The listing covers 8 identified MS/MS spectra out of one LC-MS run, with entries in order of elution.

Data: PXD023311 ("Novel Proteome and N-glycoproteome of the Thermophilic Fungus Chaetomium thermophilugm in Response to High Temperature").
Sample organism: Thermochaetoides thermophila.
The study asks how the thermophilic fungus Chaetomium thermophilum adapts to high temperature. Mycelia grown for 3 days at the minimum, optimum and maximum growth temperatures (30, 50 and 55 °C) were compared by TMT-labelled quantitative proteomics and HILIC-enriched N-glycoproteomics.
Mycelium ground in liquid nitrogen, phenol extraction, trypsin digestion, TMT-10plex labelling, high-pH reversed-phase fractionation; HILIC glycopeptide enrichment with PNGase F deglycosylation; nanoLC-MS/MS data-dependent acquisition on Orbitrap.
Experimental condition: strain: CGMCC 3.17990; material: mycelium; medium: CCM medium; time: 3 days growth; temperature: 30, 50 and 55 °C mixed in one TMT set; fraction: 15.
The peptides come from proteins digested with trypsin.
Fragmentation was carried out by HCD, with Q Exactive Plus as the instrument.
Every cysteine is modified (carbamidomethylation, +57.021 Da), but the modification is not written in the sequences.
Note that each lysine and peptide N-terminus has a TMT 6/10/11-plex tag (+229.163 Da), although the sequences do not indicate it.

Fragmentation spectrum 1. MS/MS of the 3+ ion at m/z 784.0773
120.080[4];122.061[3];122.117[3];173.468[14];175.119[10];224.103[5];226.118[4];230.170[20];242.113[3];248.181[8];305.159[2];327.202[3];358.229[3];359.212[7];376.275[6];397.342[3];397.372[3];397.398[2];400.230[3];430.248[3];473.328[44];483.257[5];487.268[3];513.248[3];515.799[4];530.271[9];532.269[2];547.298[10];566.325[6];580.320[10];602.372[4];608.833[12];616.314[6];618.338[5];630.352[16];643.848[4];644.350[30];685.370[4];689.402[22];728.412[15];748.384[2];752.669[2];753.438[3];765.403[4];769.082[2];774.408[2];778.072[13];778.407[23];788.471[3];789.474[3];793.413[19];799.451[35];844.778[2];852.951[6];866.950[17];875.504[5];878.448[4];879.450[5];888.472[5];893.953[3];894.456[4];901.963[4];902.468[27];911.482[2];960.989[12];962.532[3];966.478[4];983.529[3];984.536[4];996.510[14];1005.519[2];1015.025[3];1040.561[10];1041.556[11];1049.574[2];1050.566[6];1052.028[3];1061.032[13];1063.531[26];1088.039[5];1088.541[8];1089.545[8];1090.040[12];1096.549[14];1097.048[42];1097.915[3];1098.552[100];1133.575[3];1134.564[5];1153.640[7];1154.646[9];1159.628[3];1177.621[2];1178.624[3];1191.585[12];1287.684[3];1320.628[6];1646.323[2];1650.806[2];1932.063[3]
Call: EAGEGKEGAPSNFAPQFR
Confidence: 99%
Alternative assignments: none found
Chemical formula: C98[13C]8H162N26[15N]2O32
Stretches of unproven order: G5-K6, P15-Q16
Fragment ions: 120.08 -> imm(F), 175.12 -> y1, 226.12 -> GAP internal, 230.17 -> tag ion, 305.16 -> y2-NH3, 359.21 -> b1, 430.25 -> b2, 487.27 -> b3, 515.80 -> b6^2, 530.27 -> y4-NH3, 532.27 -> y9^2, 547.30 -> y4, 580.32 -> b7^2, 608.83 -> b8^2, 616.31 -> b4, 618.34 -> y5, 644.35 -> b9^2, 748.38 -> y6-NH3, 765.40 -> y6, 778.07 -> prec-H2O^3, 778.41 -> prec-NH3^3, 793.41 -> b12^2, 866.95 -> b13^2, 879.45 -> y7, 893.95 -> b14-NH3^2, 894.46 -> b14-NH3^2 M+1, 902.47 -> b14^2, 960.99 -> y16^2, 966.48 -> y8, 996.51 -> y17^2, 1015.03 -> b16^2, 1063.53 -> y9, 1134.56 -> y10, 1159.63 -> b7, 1191.59 -> y11, 1287.68 -> b9, 1320.63 -> y12

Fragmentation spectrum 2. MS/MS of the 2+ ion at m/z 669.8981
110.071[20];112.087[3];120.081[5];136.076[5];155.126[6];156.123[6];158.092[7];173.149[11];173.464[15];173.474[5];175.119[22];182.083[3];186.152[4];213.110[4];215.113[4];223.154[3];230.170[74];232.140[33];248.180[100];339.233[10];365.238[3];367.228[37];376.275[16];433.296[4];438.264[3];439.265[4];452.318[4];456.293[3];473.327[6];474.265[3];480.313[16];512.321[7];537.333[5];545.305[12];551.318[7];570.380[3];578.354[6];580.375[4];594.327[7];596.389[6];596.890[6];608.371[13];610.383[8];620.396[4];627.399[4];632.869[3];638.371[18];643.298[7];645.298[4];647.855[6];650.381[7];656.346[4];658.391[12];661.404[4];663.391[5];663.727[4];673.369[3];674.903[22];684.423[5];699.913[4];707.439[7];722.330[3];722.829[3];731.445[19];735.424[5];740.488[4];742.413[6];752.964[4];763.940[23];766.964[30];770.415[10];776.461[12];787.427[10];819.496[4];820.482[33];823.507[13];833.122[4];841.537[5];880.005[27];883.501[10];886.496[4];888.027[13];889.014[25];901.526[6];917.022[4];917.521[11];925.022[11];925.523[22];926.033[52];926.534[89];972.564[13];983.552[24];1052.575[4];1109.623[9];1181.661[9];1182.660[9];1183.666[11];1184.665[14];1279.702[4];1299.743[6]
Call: HANAFLPALR
Confidence: 90%
Alternative assignments: none found
Chemical formula: C59[13C]4H100N17[15N]O14
Stretches of unproven order: N3-F5, P7-L9
Fragment ions: 110.07 -> imm(H), 112.09 -> imm(R-NH3), 120.08 -> imm(F), 158.09 -> y1-NH3, 175.12 -> y1, 230.17 -> tag ion, 339.23 -> a1, 367.23 -> b1, 438.26 -> b2, 439.27 -> y4-NH3, 456.29 -> y4, 770.42 -> b5, 883.50 -> b6, 901.53 -> y8, 972.56 -> y9

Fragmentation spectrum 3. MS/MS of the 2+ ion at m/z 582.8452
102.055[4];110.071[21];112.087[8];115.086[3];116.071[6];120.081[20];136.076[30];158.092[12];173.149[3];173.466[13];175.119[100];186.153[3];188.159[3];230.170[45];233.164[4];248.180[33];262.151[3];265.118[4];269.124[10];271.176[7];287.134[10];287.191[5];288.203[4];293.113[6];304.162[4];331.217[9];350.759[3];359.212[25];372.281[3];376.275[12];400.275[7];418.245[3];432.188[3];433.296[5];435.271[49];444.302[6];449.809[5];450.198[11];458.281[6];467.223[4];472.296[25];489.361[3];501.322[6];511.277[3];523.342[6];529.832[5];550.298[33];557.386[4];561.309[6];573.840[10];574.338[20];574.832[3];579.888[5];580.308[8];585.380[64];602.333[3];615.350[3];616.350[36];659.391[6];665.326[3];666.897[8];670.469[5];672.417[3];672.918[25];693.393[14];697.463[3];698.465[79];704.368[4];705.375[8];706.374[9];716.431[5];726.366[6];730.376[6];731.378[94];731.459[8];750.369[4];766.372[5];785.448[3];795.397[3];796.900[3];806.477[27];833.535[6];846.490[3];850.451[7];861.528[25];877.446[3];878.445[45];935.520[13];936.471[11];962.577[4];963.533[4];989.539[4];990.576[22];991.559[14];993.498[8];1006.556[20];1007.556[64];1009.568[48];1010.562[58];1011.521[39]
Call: EILLYER
Confidence: 99%
Alternative assignments: none found
Chemical formula: C51[13C]4H90N11[15N]O15
Stretches of unproven order: none
Fragment ions: 102.06 -> imm(E), 112.09 -> imm(R-NH3), 136.08 -> imm(Y), 158.09 -> y1-NH3, 175.12 -> y1, 230.17 -> tag ion, 287.13 -> y2-NH3, 304.16 -> y2, 331.22 -> a1, 359.21 -> b1, 444.30 -> a2, 450.20 -> y3-NH3, 467.22 -> y3, 472.30 -> b2, 557.39 -> a3, 573.84 -> prec-H2O^2, 580.31 -> y4, 585.38 -> b3, 670.47 -> a4, 693.39 -> y5, 698.47 -> b4, 806.48 -> y6, 833.54 -> a5, 861.53 -> b5, 962.58 -> a6, 990.58 -> b6
Further peaks fit a co-eluting peptide: GLTDDFIR [z=2] - 288.20 -> y2, 400.28 -> b2, 435.27 -> y3, 501.32 -> b3, 550.30 -> y4, 616.35 -> b4, 665.33 -> y5, 731.38 -> b5, 766.37 -> y6, 878.45 -> b6

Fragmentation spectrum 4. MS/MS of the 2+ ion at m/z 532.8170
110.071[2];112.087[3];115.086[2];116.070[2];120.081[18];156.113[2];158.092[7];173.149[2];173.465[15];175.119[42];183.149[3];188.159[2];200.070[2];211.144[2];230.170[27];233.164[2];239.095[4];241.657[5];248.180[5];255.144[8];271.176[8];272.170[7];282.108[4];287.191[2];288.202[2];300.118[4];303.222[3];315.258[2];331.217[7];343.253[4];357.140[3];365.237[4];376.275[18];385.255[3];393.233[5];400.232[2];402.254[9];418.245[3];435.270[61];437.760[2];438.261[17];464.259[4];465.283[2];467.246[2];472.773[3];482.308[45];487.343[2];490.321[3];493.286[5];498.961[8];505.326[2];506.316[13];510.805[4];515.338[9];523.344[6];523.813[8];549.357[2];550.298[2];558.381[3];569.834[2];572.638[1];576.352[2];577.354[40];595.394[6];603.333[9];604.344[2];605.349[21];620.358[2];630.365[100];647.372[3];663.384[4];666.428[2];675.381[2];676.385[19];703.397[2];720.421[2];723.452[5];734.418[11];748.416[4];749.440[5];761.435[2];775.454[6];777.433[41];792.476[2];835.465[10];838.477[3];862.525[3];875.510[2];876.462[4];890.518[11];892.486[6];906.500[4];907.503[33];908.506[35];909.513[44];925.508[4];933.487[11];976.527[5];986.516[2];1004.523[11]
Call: TAIDFLR
Confidence: 99%
Alternative assignments: none found
Chemical formula: C46[13C]4H82N11[15N]O13
Stretches of unproven order: none
Fragment ions: 112.09 -> imm(R-NH3), 120.08 -> imm(F), 158.09 -> y1-NH3, 175.12 -> y1, 230.17 -> tag ion, 271.18 -> y2-NH3, 288.20 -> y2, 303.22 -> a1, 331.22 -> b1, 402.25 -> b2, 418.25 -> y3-NH3, 435.27 -> y3, 487.34 -> a3, 515.34 -> b3, 523.81 -> prec-H2O^2, 550.30 -> y4, 630.37 -> b4, 663.38 -> y5, 734.42 -> y6, 749.44 -> a5, 777.43 -> b5, 862.53 -> a6, 890.52 -> b6

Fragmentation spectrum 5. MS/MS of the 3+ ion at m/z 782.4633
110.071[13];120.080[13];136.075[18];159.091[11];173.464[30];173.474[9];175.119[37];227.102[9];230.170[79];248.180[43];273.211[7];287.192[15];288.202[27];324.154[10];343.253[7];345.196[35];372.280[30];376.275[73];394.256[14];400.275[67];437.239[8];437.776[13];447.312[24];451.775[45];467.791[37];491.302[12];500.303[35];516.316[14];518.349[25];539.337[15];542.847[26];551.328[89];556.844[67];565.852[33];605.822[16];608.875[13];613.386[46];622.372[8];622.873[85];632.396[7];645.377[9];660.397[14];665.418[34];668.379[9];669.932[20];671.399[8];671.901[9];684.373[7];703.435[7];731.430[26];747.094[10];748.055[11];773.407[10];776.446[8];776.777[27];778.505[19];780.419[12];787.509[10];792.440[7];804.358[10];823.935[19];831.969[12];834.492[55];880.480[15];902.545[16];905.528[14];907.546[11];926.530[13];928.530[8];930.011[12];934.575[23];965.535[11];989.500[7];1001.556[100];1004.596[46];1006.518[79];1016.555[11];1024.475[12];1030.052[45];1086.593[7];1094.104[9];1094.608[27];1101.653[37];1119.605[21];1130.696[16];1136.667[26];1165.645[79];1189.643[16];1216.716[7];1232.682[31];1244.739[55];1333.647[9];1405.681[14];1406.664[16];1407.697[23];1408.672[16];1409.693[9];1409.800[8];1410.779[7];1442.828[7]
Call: AKEFPVNPPELFAAK
Confidence: 99%
Alternative assignments: none found
Chemical formula: C103[13C]12H180N21[15N]3O27
Stretches of unproven order: A1-E3
Fragment ions: 120.08 -> imm(F), 230.17 -> tag ion, 273.21 -> a1, 324.15 -> PPE internal, 376.28 -> y1, 394.26 -> b3^2, 437.24 -> PPEL internal, 447.31 -> y2, 467.79 -> b4^2, 516.32 -> b5^2, 518.35 -> y3, 551.33 -> y8^2, 556.84 -> b6-H2O^2, 565.85 -> b6^2, 622.87 -> b7^2, 665.42 -> y4, 671.40 -> b8^2, 671.90 -> b8^2 M+1, 778.51 -> y5, 787.51 -> b3, 907.55 -> y6, 934.58 -> b4, 1004.60 -> y7, 1101.65 -> y8, 1130.70 -> b6, 1244.74 -> b7
Further peaks fit a co-eluting peptide: GIPYAPFVDK [z=2] - 400.28 -> b2, 491.30 -> y2, 731.43 -> b5, 834.49 -> y5, 905.53 -> y6, 1165.65 -> y8, 1189.64 -> b9

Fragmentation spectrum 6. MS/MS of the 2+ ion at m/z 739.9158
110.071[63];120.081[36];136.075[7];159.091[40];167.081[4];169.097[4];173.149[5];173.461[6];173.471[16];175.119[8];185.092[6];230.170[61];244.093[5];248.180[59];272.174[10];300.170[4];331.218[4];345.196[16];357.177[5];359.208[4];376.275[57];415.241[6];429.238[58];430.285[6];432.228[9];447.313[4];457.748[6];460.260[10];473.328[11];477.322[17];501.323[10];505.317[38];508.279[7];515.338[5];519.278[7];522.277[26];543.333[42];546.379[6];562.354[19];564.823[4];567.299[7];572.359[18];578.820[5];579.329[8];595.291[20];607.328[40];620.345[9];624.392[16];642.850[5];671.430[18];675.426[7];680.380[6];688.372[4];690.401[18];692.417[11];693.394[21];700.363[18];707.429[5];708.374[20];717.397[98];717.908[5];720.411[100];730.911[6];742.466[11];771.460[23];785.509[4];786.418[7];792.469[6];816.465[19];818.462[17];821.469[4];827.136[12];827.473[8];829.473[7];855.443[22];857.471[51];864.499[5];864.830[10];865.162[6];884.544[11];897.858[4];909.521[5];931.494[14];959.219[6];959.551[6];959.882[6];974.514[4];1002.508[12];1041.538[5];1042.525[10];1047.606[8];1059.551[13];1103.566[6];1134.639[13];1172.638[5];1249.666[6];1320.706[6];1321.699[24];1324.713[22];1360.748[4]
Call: DSYLFFTK
Confidence: 99%
Alternative assignments: none found
Chemical formula: C66[13C]8H109N11[15N]2O18
Stretches of unproven order: none
Fragment ions: 120.08 -> imm(F), 136.08 -> imm(Y), 230.17 -> tag ion, 345.20 -> b1, 376.28 -> y1, 432.23 -> b2, 477.32 -> y2, 567.30 -> a3, 595.29 -> b3, 624.39 -> y3, 680.38 -> a4, 708.37 -> b4, 730.91 -> prec-H2O^2, 771.46 -> y4, 855.44 -> b5, 884.54 -> y5, 974.51 -> a6, 1002.51 -> b6, 1047.61 -> y6, 1103.57 -> b7, 1134.64 -> y7

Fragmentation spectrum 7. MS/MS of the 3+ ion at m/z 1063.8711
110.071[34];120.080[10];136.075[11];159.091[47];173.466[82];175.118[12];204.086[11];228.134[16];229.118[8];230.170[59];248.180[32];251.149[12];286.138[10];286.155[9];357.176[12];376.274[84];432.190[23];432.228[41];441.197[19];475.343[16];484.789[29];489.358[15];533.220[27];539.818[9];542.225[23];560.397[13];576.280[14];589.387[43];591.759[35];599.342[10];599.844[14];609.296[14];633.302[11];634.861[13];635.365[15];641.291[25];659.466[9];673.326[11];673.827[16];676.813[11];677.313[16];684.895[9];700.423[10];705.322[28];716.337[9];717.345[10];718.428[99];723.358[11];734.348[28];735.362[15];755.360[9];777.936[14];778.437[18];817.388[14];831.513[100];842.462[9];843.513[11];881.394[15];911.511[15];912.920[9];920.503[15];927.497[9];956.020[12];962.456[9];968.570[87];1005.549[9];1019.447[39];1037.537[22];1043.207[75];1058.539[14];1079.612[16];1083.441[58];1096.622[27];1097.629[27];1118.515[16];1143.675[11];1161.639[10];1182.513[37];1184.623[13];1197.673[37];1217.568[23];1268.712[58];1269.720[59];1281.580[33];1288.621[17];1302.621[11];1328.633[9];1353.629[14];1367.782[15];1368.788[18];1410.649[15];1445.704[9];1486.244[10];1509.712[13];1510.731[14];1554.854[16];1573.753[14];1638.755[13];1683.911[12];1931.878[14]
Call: SNGSGTM[+15.9949]SDVVAGVEWVATQHLENVK
Confidence: 90%
Alternative assignments: none found
Chemical formula: C131[13C]8H223N35[15N]2O46S
Stretches of unproven order: S1-W16
Fragment ions: 110.07 -> imm(H), 159.09 -> imm(W), 228.13 -> VAG internal, 230.17 -> tag ion, 286.14 -> GVE internal, 357.18 -> LEN internal, 376.27 -> y1, 475.34 -> y2, 484.79 -> y6^2, 539.82 -> y7-H2O^2, 589.39 -> y3, 599.34 -> y8^2, 599.84 -> y8^2 M+1, 634.86 -> y9^2, 635.37 -> y9^2 M+1, 700.42 -> y4-H2O, 716.34 -> b6-NH3, 718.43 -> y4, 831.51 -> y5, 968.57 -> y6, 1079.61 -> y7-NH3, 1096.62 -> y7, 1097.63 -> y7 M+1, 1197.67 -> y8, 1268.71 -> y9, 1269.72 -> y9 M+1, 1367.78 -> y10, 1368.79 -> y10 M+1

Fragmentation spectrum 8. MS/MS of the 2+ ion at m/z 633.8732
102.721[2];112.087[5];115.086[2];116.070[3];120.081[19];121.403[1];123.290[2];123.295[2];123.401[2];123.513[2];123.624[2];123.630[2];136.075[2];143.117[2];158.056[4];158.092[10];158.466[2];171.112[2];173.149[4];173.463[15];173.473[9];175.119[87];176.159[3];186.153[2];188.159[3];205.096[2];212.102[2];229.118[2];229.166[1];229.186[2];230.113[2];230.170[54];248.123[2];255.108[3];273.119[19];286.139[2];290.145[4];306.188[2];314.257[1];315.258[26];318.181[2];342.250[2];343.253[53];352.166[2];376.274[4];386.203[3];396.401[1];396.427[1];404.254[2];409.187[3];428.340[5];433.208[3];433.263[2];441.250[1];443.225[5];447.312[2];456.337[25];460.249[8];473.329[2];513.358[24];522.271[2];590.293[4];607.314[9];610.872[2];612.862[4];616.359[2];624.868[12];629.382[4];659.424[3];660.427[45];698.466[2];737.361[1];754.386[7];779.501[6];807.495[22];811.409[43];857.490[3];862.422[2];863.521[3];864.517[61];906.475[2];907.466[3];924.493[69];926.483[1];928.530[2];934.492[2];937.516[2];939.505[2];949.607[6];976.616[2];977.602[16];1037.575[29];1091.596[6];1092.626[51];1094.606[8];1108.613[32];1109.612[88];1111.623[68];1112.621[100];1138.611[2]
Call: LLGFFGIDR
Confidence: 99%
Alternative assignments: none found
Chemical formula: C58[13C]4H96N13[15N]O14
Stretches of unproven order: none
Fragment ions: 112.09 -> imm(R-NH3), 120.08 -> imm(F), 143.12 -> LG-CO internal, 158.09 -> y1-NH3, 171.11 -> LG internal, 175.12 -> y1, 205.10 -> GF internal, 229.12 -> ID internal, 230.17 -> tag ion, 273.12 -> y2-NH3, 286.14 -> GID internal, 290.15 -> y2, 315.26 -> a1, 318.18 -> LGF internal, 343.25 -> b1, 352.17 -> GFF internal, 386.20 -> y3-NH3, 409.19 -> GFFG internal, 428.34 -> a2, 433.21 -> FGID internal, 443.23 -> y4-NH3, 456.34 -> b2, 460.25 -> y4, 513.36 -> b3, 590.29 -> y5-NH3, 607.31 -> y5, 624.87 -> prec-H2O^2, 660.43 -> b4, 737.36 -> y6-NH3, 754.39 -> y6, 779.50 -> a5, 807.50 -> b5, 811.41 -> y7, 864.52 -> b6, 906.48 -> y8-H2O, 907.47 -> y8-NH3, 924.49 -> y8, 949.61 -> a7, 977.60 -> b7, 1092.63 -> b8